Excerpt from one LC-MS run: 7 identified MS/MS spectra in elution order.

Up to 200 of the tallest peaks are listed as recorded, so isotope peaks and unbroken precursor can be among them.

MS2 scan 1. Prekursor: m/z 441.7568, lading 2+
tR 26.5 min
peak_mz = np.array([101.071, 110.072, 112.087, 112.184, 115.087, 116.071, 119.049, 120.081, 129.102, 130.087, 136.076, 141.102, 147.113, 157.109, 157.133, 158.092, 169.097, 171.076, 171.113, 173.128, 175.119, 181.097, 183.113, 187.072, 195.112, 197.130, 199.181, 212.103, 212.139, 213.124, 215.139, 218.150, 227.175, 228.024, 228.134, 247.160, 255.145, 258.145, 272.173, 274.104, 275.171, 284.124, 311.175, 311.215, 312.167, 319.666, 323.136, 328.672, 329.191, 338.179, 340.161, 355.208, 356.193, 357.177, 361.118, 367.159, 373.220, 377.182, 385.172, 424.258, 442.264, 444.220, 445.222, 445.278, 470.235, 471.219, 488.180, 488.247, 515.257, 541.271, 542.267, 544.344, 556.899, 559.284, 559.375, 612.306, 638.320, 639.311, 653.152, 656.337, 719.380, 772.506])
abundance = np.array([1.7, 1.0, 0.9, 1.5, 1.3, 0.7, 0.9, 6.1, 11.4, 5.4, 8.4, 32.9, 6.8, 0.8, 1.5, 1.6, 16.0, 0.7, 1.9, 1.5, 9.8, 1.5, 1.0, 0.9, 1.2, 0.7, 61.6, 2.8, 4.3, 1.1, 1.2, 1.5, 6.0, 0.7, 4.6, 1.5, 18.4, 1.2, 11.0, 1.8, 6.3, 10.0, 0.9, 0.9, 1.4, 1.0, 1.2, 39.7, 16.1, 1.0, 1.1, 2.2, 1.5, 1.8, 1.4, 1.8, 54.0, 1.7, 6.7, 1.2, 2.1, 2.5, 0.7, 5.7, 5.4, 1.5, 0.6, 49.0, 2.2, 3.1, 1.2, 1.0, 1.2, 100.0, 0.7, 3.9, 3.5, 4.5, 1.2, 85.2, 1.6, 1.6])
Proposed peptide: LIPADTPR (99%)
Molecular formula: C39H67N11O12
Order not shown by the fragments: none
Ion assignments:
175.119	y1
272.173	y2
373.220	y3
488.247	y4
559.284	y5
656.337	y6
328.672	y6 2+
227.175	b2
157.109	y1-H2O
158.092	y1-NH3
255.145	y2-NH3
355.208	y3-H2O
356.193	y3-NH3
470.235	y4-H2O
471.219	y4-NH3
541.271	y5-H2O
638.320	y6-H2O
639.311	y6-NH3
319.666	y6-H2O 2+
199.181	a2
141.102	int(PA-CO)
169.097	int(PA)
187.072	int(AD)
284.124	int(PAD)
385.172	int(PADT)
112.087	imm. R-NH3

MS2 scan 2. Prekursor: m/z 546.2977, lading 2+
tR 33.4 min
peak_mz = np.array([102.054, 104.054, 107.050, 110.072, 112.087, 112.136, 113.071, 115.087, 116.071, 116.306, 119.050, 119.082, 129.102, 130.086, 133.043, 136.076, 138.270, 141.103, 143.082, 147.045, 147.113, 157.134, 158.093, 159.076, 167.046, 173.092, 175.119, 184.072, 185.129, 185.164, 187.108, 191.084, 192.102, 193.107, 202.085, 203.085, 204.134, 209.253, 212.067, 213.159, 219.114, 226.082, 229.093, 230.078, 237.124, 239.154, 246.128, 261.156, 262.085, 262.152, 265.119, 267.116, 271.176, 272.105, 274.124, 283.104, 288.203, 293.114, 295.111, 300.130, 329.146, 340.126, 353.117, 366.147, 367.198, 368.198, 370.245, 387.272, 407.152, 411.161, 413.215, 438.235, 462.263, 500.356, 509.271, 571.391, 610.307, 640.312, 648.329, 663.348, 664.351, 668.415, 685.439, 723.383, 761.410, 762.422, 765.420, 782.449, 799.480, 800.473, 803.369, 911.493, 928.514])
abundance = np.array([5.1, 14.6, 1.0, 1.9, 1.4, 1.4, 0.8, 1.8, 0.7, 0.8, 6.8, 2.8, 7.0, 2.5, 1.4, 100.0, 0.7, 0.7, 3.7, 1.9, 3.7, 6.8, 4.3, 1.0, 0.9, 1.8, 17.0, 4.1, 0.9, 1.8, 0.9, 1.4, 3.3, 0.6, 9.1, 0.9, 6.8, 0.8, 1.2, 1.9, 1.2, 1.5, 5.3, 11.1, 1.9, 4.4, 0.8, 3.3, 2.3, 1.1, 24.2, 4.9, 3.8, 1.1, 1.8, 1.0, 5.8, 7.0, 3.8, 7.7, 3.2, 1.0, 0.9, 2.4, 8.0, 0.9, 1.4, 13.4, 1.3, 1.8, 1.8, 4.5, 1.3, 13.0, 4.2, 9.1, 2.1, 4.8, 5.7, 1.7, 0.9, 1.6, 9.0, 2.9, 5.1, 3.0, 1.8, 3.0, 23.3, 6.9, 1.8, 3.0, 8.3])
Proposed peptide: YENNAIVLR (99%)
Molecular formula: C48H78N14O15
Order not shown by the fragments: none
Ion assignments:
175.119	y1
288.203	y2
387.272	y3
500.356	y4
571.391	y5
685.439	y6
799.480	y7
928.514	y8
293.114	b2
407.152	b3
158.093	y1-NH3
271.176	y2-NH3
370.245	y3-NH3
668.415	y6-NH3
782.449	y7-NH3
911.493	y8-NH3
265.119	a2
157.134	int(AI-CO)
185.129	int(AI)
185.164	int(IV-CO)
213.159	int(IV)
229.093	int(NN)
300.130	int(NNA)
413.215	int(NNAI)
102.054	imm. E
112.087	imm. R-NH3
136.076	imm. Y
Another precursor seems to contribute: ASMYMAAYGK, charge 2, m/z 546.75; its peaks: y1 147.113, b2 159.076, y2 204.134, y3 367.198, y4 438.235, y5 509.271, y6 640.312

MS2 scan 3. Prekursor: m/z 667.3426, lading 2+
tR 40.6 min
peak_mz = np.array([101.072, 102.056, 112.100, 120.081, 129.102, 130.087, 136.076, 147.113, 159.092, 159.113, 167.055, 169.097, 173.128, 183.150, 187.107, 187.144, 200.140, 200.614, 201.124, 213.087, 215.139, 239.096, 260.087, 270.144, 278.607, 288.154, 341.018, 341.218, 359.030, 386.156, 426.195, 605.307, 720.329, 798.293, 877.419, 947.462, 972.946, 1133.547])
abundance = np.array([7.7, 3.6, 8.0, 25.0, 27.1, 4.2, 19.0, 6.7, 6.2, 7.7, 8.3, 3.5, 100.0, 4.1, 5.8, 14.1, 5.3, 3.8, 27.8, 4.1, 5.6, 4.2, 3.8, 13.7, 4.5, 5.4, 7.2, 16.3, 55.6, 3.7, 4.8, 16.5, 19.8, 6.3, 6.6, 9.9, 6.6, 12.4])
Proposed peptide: TVSVNIDGSWQK (99%)
Molecular formula: C58H92N16O20
Order not shown by the fragments: T1-V2, N5-I6, G8-Q11
Ion assignments:
147.113	y1
605.307	y5
720.329	y6
947.462	y8
1133.547	y10
201.124	b2
288.154	b3
129.102	y1-H2O
130.087	y1-NH3
270.144	b3-H2O
173.128	a2
159.113	int(VS-CO)
169.097	int(VS-H2O)
187.107	int(VS)
260.087	int(DGS)
101.072	imm. Q
159.092	imm. W

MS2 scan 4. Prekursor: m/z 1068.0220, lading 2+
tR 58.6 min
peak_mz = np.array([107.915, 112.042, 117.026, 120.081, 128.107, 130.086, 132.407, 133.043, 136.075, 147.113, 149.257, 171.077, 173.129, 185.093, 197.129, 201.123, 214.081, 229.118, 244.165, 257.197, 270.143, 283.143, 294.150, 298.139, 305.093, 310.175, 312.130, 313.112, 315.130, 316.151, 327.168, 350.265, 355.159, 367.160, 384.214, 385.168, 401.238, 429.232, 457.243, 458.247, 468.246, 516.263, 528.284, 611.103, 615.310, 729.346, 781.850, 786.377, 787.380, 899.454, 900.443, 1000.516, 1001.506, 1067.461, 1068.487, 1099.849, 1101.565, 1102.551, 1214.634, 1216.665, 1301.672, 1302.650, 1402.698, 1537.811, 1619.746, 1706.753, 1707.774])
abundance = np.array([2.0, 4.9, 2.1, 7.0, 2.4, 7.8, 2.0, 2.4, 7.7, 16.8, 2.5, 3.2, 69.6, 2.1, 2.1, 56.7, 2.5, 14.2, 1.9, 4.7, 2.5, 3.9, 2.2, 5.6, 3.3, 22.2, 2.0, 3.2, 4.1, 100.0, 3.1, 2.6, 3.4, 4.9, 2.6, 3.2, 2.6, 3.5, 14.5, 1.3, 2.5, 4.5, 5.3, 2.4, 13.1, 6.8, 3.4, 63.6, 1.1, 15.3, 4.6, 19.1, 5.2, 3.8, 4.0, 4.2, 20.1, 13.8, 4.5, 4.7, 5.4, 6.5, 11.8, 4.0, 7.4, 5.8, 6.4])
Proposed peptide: SIDLSGC[Carbamidomethyl]TSLTTIGNSAFYK (99%)
Molecular formula: C92H147N23O33S
Order not shown by the fragments: S1-I2, G6-C7
Ion assignments:
147.113	y1
310.175	y2
457.243	y3
528.284	y4
615.310	y5
729.346	y6
786.377	y7
899.454	y8
1000.516	y9
1101.565	y10
1214.634	y11
1301.672	y12
1402.698	y13
1619.746	y15
201.123	b2
316.151	b3
429.232	b4
516.263	b5
130.086	y1-NH3
298.139	b3-H2O
173.129	a2
401.238	a4
229.118	int(ID)
305.093	int(SGC[Carbamidomethyl])
120.081	imm. F
133.043	imm. C(cam)
136.075	imm. Y
458.247	y3 M+1
787.380	y7 M+1

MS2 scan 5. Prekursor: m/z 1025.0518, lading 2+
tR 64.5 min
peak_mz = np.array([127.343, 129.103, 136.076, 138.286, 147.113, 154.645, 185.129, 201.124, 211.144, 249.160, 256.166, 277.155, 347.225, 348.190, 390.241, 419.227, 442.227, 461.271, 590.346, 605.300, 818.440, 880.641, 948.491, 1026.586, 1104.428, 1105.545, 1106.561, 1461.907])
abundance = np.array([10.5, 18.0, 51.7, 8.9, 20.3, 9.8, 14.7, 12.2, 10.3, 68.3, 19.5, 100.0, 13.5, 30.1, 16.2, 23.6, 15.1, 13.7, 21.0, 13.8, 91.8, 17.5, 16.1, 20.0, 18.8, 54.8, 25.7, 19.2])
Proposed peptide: LYIAAADLISAEPMSGVTVK (90%)
Molecular formula: C92H153N21O29S
Order not shown by the fragments: L1-Y2, A5-I9, S10-E12, P13-M14, S15-V17, T18-V19
Ion assignments:
147.113	y1
347.225	y3
590.346	y6
818.440	y8
1105.545	y11
277.155	b2
390.241	b3
461.271	b4
129.103	y1-H2O
249.160	a2
185.129	int(IA)
201.124	int(IS)
256.166	int(IAA)
348.190	int(YIA)
419.227	int(YIAA)
136.076	imm. Y

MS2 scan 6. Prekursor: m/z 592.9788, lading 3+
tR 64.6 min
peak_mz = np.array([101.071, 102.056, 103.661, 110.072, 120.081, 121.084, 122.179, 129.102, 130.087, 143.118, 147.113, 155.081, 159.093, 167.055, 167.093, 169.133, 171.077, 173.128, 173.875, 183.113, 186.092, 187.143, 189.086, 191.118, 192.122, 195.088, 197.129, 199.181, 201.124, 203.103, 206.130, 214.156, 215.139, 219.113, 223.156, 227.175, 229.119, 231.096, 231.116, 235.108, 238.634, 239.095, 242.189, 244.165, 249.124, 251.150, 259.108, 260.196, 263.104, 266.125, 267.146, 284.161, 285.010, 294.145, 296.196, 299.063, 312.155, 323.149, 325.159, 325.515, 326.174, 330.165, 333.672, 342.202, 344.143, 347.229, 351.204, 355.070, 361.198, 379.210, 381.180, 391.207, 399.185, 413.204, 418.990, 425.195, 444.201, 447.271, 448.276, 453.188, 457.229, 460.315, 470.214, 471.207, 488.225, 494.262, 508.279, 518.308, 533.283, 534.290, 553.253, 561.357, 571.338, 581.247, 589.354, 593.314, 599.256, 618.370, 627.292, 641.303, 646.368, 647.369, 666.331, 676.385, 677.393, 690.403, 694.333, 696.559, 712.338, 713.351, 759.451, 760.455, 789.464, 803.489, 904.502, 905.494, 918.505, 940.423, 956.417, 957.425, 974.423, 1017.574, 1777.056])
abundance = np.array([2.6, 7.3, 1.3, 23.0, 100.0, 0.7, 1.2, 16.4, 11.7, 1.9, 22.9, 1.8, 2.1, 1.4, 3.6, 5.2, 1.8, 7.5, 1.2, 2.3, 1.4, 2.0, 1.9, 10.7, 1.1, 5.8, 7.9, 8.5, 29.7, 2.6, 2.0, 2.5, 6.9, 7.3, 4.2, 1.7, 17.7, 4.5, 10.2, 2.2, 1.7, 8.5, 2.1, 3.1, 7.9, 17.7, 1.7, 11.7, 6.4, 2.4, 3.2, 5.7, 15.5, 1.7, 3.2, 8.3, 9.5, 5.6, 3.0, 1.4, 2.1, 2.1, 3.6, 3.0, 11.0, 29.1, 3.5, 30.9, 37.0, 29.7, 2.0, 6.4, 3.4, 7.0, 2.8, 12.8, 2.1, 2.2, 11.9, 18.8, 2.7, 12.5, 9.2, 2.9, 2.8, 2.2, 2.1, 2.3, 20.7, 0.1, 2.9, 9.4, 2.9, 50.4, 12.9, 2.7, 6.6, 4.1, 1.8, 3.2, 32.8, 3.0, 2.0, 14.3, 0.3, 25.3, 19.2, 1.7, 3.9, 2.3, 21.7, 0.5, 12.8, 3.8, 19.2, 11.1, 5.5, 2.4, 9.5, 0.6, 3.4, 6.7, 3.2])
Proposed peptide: EFGHQIFDLTELSLK (99%)
Molecular formula: C82H125N19O25
Order not shown by the fragments: E1-H4
Ion assignments:
147.113	y1
260.196	y2
347.229	y3
460.315	y4
589.354	y5
690.403	y6
803.489	y7
918.505	y8
471.207	b4
599.256	b5
712.338	b6
974.423	b8
129.102	y1-H2O
130.087	y1-NH3
571.338	y5-H2O
259.108	b2-H2O
453.188	b4-H2O
581.247	b5-H2O
694.333	b6-H2O
956.417	b8-H2O
102.056	a1
249.124	a2
312.155	int(DLT-H2O)
323.149	int(GHQ)
330.165	int(DLT)
379.210	int(HQI)
470.214	int(FGHQ)
101.071	imm. Q
110.072	imm. H
120.081	imm. F
121.084	imm. F M+1
957.425	b8-H2O M+1

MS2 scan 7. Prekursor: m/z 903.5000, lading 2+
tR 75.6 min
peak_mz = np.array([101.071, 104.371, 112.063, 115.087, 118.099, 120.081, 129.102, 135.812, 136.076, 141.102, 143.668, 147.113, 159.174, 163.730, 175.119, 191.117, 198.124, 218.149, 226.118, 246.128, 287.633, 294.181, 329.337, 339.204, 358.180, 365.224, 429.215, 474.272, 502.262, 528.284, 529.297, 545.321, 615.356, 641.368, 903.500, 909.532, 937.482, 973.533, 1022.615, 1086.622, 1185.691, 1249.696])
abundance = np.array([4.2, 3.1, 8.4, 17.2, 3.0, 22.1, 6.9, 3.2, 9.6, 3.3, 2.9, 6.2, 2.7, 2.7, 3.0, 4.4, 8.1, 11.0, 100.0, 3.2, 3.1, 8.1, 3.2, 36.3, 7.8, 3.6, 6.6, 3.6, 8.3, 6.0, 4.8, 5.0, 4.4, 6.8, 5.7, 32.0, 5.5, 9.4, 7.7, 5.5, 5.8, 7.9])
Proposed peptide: AFPQIYLPLM[Oxidation]AVLDAK (90%)
Molecular formula: C86H136N18O22S
Order not shown by the fragments: A1-I5, P8-A11, V12-D14
Ion assignments:
147.113	y1
218.149	y2
545.321	y5
973.533	y9
1086.622	y10
1249.696	y11
129.102	y1-H2O
1185.691	y11-CH4SO
191.117	a2
903.500	precursor 2+
101.071	imm. Q
120.081	imm. F
136.076	imm. Y

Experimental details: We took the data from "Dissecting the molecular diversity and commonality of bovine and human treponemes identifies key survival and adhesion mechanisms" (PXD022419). Sample conditions: organism: Treponema pedis; material: cell pellet. Digestion of the proteins employed trypsin. For these measurements the instrument was Q Exactive.